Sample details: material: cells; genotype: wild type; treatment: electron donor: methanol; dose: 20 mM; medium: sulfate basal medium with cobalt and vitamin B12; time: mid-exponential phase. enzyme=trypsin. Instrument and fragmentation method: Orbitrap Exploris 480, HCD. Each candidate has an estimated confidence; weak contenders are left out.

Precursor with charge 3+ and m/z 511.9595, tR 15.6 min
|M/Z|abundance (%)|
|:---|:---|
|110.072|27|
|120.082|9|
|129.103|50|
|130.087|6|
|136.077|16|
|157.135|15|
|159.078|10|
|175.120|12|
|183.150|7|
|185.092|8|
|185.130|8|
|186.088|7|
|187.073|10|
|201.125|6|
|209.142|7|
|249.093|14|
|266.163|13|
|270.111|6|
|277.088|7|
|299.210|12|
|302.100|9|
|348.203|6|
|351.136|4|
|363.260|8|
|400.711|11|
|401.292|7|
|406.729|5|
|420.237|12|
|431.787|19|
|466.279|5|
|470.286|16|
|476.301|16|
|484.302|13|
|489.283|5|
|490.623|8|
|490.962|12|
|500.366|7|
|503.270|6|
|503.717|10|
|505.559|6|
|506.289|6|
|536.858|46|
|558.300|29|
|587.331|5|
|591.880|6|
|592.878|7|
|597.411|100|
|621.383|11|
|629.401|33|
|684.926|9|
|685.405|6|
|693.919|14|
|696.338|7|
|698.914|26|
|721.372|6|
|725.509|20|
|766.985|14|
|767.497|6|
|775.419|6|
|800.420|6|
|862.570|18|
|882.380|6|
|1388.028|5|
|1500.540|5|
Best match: M[Oxidation]EGQPIHKPVLLR 99%
Modified residues: oxidation on M1
Precursor error: +4.5 ppm
Explained intensity: 55%
Bond coverage: 9 of 12
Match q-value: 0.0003
Protein: Ribosomal RNA small subunit methyltransferase H (rsmH, A0A4P6HZ71)
Location: 1-13
Precursor neutral mass: 1532.857 Da
Residues whose order the peaks leave open: G3-Q4, P5-I6
Peaks accounted for: y1 175.120, y3 401.292, y4 500.366, y5 597.411, y5(2+) 299.210, y6 725.509, y6(2+) 363.260, y7 862.570, y7(2+) 431.787, y9(2+) 536.858, y11(2+) 629.401, y12(2+) 693.919, b2 277.088, y12-NH3(2+) 685.405, b3-CH4SO 270.111, b10-H2O(2+) 558.300, a2 249.093, prec-NH3(3+) 506.289, internal-EG-CO 159.078, internal-GQ 186.088, internal-EG 187.073, internal-HK 266.163, internal-PIH 348.203, internal-PIHK 476.301, imm(H) 110.072